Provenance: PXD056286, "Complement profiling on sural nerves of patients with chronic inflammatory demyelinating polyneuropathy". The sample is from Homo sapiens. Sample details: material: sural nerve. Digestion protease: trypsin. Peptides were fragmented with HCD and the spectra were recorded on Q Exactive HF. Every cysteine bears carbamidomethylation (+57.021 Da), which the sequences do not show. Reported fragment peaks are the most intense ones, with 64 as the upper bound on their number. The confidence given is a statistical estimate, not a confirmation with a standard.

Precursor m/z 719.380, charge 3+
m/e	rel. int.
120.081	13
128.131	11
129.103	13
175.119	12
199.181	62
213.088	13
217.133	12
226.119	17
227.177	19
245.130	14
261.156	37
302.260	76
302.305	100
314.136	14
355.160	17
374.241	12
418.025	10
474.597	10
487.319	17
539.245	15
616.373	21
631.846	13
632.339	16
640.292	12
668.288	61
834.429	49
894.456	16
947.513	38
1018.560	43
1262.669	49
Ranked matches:
* ILPDTPQEPFALW(+31.99)EILNK - probable, 90%
Modifications: dioxidation on W13
Formula: C101H154N22O30
Intensity explained: 70%
Backbone bonds with an ion: 9 of 17
Protein match: Collagen alpha-1(XIV) chain (COL14A1, Q05707)
Taxon: Homo sapiens
Residues the ladder does not order: P3-E8, P9-F10, N17-K18
Fragment matches: 120.081 is immonium F, 129.103 is y1-H2O, 199.181 is a2, 213.088 is int PD, 217.133 is int PF-CO, 226.119 is int PQ, 227.177 is b2, 245.130 is int PF, 261.156 is y2, 314.136 is int PDT, 355.160 is int PQE, 374.241 is y3, 487.319 is y4, 539.245 is int PDTPQ, 616.373 is y5, 631.846 is y10++, 668.288 is int PDTPQE, 834.429 is y6, 894.456 is b8, 947.513 is y7, 1018.560 is y8, 1262.669 is y10